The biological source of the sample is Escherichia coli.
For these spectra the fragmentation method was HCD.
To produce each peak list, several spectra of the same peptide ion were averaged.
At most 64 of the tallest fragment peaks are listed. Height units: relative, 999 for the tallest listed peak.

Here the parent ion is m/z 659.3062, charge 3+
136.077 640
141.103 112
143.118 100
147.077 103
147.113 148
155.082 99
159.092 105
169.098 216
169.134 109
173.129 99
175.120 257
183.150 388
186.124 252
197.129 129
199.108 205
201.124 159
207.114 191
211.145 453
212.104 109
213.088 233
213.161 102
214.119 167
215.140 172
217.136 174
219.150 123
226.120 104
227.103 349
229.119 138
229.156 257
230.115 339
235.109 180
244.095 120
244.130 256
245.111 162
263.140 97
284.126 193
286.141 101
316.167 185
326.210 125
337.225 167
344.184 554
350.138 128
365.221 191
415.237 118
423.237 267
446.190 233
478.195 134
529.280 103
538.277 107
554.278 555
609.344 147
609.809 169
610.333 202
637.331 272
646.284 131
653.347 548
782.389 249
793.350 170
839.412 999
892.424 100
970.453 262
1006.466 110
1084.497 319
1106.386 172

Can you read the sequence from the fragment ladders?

Precursor at m/z 659.3062 and 3+, hence neutral mass 1974.897 Da.

Beginning at water plus a proton (19.018), read the y ions from the C-terminus:
y1 175.120: +156.102 = R
y3 423.237: +248.117 = possibly F + T
y4 554.278: +131.041 = M
y5 653.347: +99.069 = V
y6 782.389: +129.042 = E
y7 839.412: +57.023 = G
y8 970.453: +131.041 = M
y9 1084.497: +114.044 = N
What is left from the last y ion to MH+: 891.41 = unidentified residues

Starting from a proton (1.007), the b series reads from the N-terminus:
b2 235.109: +234.102 = possibly A + Y, or F + S, or H + P
b3 350.138: +115.029 = D
b4 478.195: +128.057 = Q
b6 646.284: +168.089 = possibly A + P
b7 793.350: +147.066 = F
b8 892.424: +99.074 = V
b9 1006.466: +114.042 = N

These steps get as far as [234.102 Da]DQ[168.089 Da]FVNMGEVM[248.117 Da]R, leaving the gaps open.

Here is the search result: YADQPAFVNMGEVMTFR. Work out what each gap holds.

234.102: YA, 234.100 by calculation
168.089: PA, 168.090 by calculation
248.117: TF, 248.116 by calculation
Total: 1974.897 Da calculated, 1974.897 Da from the precursor.

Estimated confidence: 0.99
Marked peaks: 136.077: immonium Y; 175.120: y1; 207.114: a2; 235.109: b2; 286.141: int GEV; 316.167: int PAF; 350.138: b3; 415.237: int PAFV; 423.237: y3; 478.195: b4; 529.280: int PAFVN; 554.278: y4; 646.284: b6; 653.347: y5; 782.389: y6; 793.350: b7; 839.412: y7; 892.424: b8; 970.453: y8; 1006.466: b9; 1084.497: y9